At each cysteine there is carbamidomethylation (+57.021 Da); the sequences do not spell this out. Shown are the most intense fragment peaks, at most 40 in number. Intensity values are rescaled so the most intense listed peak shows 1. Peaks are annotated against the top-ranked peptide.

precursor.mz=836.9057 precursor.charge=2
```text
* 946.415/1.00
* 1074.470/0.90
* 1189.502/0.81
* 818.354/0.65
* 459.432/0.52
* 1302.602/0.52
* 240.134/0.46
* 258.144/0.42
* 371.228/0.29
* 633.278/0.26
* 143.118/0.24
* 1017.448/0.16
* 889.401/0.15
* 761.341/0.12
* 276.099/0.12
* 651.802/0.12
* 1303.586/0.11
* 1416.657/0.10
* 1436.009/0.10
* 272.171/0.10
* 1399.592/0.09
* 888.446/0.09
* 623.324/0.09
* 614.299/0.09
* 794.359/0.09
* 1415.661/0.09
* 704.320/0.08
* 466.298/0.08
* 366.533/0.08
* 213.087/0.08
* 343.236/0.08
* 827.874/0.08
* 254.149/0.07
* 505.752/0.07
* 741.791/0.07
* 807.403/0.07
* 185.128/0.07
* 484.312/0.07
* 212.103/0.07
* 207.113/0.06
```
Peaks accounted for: y2 276.099, y6 633.278, y7 704.320, y8 761.341, y9 818.354, y10 889.401, y11 946.415, y12 1017.448, y13 1074.470, y14 1189.502, y15 1302.602, y15^2 651.802, y16 1415.661, b3 258.144, b4 371.228, b5 484.312, b3-H2O 240.134, b5-H2O 466.298, a4 343.236, y16 M+1 1416.657
Match: GSLLLDGAGAGGAGGSRPC
Confidence in the match: 99%
Modifications: only the fixed ones; Molecular formula: C67H113N23O25S; Monoisotopic mass: 1671.7999 Da; Matched intensity: 74%; From protein: LIM domain-containing protein ajuba (AJUBA, Q96IF1)

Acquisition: In terms of species, the sample is from Homo sapiens. Sample details: strain: U2OS; material: whole cell lysate; method: SILAC (light vs heavy arginine), Q Exactive Top10 DDA. The method of fragmentation was HCD.